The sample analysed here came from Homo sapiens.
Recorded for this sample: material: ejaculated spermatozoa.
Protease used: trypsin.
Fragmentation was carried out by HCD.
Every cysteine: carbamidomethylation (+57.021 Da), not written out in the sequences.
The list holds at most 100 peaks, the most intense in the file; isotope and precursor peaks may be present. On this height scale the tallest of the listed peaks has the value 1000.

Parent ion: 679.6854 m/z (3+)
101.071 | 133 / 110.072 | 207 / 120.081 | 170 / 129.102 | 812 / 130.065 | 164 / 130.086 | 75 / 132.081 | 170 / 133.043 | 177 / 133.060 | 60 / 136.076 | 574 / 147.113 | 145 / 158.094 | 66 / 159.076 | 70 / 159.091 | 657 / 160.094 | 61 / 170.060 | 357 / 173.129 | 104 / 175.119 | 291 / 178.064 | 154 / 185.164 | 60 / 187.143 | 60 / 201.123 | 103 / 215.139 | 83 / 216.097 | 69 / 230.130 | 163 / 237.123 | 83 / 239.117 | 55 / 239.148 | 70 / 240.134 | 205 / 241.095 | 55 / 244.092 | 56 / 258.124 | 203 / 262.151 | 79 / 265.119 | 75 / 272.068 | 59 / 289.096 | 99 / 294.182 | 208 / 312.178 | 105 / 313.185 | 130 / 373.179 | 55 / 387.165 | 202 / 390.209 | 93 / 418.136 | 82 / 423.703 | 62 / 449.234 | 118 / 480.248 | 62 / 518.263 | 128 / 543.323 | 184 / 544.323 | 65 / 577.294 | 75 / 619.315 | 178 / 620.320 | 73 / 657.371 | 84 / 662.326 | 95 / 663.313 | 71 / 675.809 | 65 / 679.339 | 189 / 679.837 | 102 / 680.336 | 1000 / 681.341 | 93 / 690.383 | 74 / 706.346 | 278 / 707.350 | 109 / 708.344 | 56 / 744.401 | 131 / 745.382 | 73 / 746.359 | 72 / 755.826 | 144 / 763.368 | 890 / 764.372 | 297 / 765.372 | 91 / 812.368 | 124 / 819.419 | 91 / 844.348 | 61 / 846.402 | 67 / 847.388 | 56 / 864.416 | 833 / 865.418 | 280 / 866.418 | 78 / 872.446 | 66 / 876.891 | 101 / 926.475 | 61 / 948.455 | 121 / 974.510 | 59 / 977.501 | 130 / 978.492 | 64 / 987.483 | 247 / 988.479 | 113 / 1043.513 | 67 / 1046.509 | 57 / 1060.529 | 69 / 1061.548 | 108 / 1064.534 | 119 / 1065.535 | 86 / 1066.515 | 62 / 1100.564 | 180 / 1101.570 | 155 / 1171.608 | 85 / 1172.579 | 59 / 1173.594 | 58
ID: WPSKPLTYSLTGSTQQSR
Confidence: near certain, 99%
Formula: C90H141N25O29; Precursor mass error: +0.8 ppm; Explained intensity: 39%; Observed mass: 2036.034 Da
Fragment assignments: {"101.07": "immonium Q", "136.08": "immonium Y", "158.09": "y1-NH3", "159.09": "immonium W", "160.09": "immonium W iso1", "175.12": "y1", "262.15": "y2", "313.19": "int(PSK)", "373.18": "y3-NH3", "390.21": "y3", "423.70": "y8-H2O++", "480.25": "y9-H2O++", "518.26": "y4", "619.32": "y5", "620.32": "y5 iso1", "706.35": "y6", "707.35": "y6 iso1", "763.37": "y7", "764.37": "y7 iso1", "765.37": "y7 iso2", "846.40": "y8-H2O", "847.39": "y8-NH3", "864.42": "y8", "865.42": "y8 iso1", "866.42": "y8 iso2", "977.50": "y9", "1043.51": "b9-NH3", "1046.51": "y10-H2O", "1064.53": "y10", "1065.54": "y10 iso1"}